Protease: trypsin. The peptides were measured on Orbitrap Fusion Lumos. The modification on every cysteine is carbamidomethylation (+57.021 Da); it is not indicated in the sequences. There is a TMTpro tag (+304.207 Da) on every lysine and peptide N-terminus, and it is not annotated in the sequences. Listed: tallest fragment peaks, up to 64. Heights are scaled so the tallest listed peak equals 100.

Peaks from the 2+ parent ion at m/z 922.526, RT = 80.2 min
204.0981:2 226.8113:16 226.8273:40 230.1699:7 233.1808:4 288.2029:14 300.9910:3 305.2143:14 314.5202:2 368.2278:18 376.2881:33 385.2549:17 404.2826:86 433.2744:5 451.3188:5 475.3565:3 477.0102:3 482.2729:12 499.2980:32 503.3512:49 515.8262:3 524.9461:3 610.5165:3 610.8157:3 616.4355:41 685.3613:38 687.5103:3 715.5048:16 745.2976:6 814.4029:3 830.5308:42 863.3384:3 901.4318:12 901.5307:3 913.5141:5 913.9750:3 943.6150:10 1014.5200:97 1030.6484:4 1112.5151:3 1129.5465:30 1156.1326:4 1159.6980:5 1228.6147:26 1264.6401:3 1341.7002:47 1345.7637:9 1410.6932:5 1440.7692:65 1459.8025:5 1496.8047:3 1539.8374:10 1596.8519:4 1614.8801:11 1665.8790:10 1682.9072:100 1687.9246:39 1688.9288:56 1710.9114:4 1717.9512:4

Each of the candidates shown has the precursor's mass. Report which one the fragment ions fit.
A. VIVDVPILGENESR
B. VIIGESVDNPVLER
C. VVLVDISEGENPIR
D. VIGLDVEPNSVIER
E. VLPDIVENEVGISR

Selected: C, VVLVDISEGENPIR. Matches among the b and y ions: 6 for A, 2 for B, 21 for C, 2 for D and 2 for E.

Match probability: 0.99
Peaks accounted for:
288.2029	y2
305.2143	whole tag
368.2278	y3-NH3
376.2881	a1
385.2549	y3
404.2826	b1
475.3565	a2
482.2729	y4-NH3
499.2980	y4
503.3512	b2
616.4355	b3
685.3613	y6
687.5103	a4
715.5048	b4
814.4029	y7
830.5308	b5
901.4318	y8
913.5141	prec-H2O++
943.6150	b6
1014.5200	y9
1030.6484	b7
1112.5151	y10-NH3
1129.5465	y10
1159.6980	b8
1228.6147	y11
1341.7002	y12
1345.7637	b10
1440.7692	y13
1459.8025	b11